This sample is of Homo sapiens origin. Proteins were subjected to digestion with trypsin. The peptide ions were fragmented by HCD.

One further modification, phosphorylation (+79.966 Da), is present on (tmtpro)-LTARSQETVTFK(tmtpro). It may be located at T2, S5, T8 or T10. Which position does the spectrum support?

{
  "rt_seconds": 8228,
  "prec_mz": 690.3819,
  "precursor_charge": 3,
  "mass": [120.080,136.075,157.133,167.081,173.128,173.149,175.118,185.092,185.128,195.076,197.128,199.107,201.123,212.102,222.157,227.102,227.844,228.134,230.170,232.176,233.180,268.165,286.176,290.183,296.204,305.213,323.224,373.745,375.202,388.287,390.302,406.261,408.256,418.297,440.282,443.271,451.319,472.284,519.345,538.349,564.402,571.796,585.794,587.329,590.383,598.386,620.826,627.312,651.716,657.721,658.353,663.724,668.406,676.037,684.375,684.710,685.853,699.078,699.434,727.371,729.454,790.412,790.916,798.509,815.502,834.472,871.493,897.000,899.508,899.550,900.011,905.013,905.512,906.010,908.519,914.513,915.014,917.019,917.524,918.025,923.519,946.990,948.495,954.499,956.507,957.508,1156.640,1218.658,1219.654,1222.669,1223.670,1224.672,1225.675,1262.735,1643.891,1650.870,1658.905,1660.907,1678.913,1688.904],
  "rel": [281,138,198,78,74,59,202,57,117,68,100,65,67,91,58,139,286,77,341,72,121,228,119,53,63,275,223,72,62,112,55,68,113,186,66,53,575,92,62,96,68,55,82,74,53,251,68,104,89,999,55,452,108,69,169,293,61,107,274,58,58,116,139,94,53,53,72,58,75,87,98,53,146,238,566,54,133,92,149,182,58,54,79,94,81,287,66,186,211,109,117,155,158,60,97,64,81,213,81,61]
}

S5 accounts for b4++ at 373.745, b2 at 519.345 and b3 at 590.383, which T2 cannot do. Modification at S5 explains b7++ at 585.794, y5 at 899.550 and y7 at 1156.640; modification at T8 does not. Compatible with y3 at 699.434, y4 at 798.509 and y5 at 899.550: S5. Not compatible: T10. The modified site is S5, giving (tmtpro)-LTARS(ph)QETVTFK(tmtpro).

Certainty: 0.99
Annotated peaks: 451.319 (y1), 598.386 (y2), 699.434 (y3), 798.509 (y4), 899.550 (y5), 1156.640 (y7), 418.297 (b1), 519.345 (b2), 590.383 (b3), 373.745 (b4++), 585.794 (b7++), 685.853 (b9++), 1225.675 (y8-H3PO4), 729.454 (b4-NH3), 815.502 (b5-H3PO4), 408.256 (b5-H3PO4++), 472.284 (b6-H3PO4++), 587.329 (b8-H3PO4++), 627.312 (b8-H2O++), 727.371 (b10-H2O++), 390.302 (a1), 657.721 (p-H3PO4+++), 684.375 (p-H2O+++), 684.710 (p-NH3+++), 120.080 (imm. F), 305.213 (tag ion)